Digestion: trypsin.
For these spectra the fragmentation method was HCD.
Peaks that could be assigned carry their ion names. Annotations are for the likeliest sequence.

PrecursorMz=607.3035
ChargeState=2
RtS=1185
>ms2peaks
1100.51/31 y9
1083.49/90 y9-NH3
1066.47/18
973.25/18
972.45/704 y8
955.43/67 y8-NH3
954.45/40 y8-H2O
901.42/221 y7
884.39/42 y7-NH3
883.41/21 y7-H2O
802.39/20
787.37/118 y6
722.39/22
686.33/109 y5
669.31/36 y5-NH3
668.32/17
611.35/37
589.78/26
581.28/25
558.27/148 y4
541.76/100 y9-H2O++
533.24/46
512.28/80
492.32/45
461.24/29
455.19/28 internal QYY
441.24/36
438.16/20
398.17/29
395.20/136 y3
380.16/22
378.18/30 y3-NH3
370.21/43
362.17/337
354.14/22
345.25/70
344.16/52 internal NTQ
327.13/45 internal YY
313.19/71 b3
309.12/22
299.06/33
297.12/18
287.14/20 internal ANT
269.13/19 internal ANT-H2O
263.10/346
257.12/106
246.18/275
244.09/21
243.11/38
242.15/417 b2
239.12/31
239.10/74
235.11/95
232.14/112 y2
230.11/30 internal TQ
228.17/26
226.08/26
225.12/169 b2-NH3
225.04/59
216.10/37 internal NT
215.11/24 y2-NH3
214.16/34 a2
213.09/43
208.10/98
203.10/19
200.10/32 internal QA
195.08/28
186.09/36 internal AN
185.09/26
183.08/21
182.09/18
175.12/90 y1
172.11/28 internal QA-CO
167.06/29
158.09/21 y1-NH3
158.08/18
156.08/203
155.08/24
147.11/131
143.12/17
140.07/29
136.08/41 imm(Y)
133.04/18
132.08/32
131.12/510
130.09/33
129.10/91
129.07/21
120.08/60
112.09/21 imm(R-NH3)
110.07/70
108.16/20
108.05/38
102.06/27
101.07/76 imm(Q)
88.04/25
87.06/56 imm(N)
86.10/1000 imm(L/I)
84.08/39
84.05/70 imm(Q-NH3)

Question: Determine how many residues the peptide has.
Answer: It has 10 residues.

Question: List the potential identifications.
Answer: LQANTQYYGR
Conf.: high, 99%

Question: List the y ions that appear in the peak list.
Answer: y1, y2, y3, y4, y5, y6, y7, y8 and y9.

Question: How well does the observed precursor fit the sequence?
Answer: We calculate m/z 607.3016, so the error is +3.1 ppm.